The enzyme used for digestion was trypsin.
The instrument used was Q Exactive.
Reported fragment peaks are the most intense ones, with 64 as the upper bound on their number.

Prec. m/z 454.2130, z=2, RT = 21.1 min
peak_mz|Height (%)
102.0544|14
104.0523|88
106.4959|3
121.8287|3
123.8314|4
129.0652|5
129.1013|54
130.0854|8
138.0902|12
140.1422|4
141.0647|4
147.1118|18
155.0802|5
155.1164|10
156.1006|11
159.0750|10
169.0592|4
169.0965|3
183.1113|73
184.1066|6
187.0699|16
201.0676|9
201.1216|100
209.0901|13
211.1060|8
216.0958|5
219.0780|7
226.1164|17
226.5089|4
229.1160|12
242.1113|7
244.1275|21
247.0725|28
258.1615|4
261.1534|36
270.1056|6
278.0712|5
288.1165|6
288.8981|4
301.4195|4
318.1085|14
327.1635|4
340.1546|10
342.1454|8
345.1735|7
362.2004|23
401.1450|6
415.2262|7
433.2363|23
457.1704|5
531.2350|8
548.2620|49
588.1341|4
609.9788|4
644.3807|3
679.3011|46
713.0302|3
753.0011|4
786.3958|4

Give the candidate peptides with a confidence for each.
* EVMDATNK (confidence 0.99)

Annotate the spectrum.
147.1118 = y1; 261.1534 = y2; 362.2004 = y3; 433.2363 = y4; 548.2620 = y5; 679.3011 = y6; 340.1546 = y6++; 229.1160 = b2; 129.1013 = y1-H2O; 130.0854 = y1-NH3; 244.1275 = y2-NH3; 345.1735 = y3-NH3; 415.2262 = y4-H2O; 531.2350 = y5-NH3; 211.1060 = b2-H2O; 342.1454 = b3-H2O; 457.1704 = b4-H2O; 102.0544 = a1; 201.1216 = a2; 159.0750 = DA-CO internal; 187.0699 = DA internal; 216.0958 = TN internal; 219.0780 = MD-CO internal; 247.0725 = MD internal; 270.1056 = DAT-H2O internal; 288.1165 = DAT internal; 318.1085 = MDA internal; 104.0523 = Imm-M

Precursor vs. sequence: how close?
The error is -0.3 ppm, given a calculated m/z of 454.2131.

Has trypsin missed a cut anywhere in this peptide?
Count: 0.

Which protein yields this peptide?
Reticulon-like protein (Bm6202, A0A4E9FWJ4), residues 154 to 161; number of other genes with the same peptide: 2.